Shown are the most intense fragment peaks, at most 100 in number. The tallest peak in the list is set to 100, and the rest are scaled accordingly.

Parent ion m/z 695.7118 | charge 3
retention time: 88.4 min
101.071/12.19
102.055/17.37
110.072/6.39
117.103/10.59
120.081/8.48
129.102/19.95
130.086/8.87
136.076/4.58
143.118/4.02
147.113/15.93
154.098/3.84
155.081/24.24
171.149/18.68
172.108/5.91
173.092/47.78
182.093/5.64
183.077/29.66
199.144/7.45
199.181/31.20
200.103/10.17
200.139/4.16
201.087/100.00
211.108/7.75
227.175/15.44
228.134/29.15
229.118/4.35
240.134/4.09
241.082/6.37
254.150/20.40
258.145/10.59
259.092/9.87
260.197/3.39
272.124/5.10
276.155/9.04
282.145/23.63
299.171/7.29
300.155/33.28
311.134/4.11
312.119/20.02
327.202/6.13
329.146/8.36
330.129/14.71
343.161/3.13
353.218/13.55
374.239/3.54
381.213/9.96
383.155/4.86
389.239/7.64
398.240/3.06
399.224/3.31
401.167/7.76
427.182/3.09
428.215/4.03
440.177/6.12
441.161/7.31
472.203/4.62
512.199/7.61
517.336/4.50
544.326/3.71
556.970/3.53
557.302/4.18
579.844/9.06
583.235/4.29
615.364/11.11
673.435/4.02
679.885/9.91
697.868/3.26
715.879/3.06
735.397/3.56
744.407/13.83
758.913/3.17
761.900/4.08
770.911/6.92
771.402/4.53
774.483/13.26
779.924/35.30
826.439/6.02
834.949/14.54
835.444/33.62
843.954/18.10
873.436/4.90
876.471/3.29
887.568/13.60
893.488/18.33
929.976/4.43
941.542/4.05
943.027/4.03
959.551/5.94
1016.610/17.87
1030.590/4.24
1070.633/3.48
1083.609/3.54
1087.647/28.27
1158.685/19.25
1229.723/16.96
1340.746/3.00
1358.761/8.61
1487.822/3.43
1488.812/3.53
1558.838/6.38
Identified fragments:
201.087  b2
173.092  a2
779.924  y14++
835.444  y15-NH3++
300.155  b3
183.077  b2-H2O
228.134  internal VQ
1087.647  y9
282.145  b3-H2O
312.119  internal AEE-H2O
129.102  y1-H2O
1158.685  y10
171.149  internal VV-CO
893.488  y16++
843.954  y15++
1016.610  y8
102.055  a1
1229.723  y11
147.113  y1
330.129  internal AEE
834.949  y15-H2O++
744.407  y13++
887.568  y7
774.483  y6
101.071  Q immonium
615.364  y11++
258.145  y2-H2O
200.103  internal QA
381.213  b4-H2O
679.885  y12++
259.092  internal EE
579.844  y10++
276.155  y2
130.086  y1-NH3
1358.761  y12
329.146  internal QAE
401.167  internal AEEA
389.239  y3
199.144  internal VV
299.171  internal VQA
1558.838  y14
241.082  internal EE-H2O
327.202  internal VVQ
172.108  internal QA-CO
272.124  internal EAA
517.336  y4
200.139  internal VQ-CO
311.134  internal QAE-H2O
943.027  y17++
428.215  internal VQAE
673.435  y5
544.326  y9++
735.397  y13-H2O++
399.224  b4
343.161  internal EAAA
398.240  internal AVVQ
1340.746  y12-H2O
Match: EAVVQAEEAAAEITRKLEK
ID confidence: confident
Modifications: none
Mass error: +1.1 ppm
Matched intensity: 74%
Backbone bonds with an ion: 17 of 18
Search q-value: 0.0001
Protein: Nucleolar protein 56 (Nop56, Q9D6Z1)
Location: 423-441
Organism: Mus musculus
Measured neutral mass: 2084.114 Da

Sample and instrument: Source species: Mus musculus. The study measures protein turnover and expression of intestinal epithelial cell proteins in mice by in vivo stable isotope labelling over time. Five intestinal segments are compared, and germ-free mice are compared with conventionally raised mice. Conditions of this sample: fraction: SAX fraction pH 3. Proteins were subjected to digestion with trypsin. The method of fragmentation was HCD.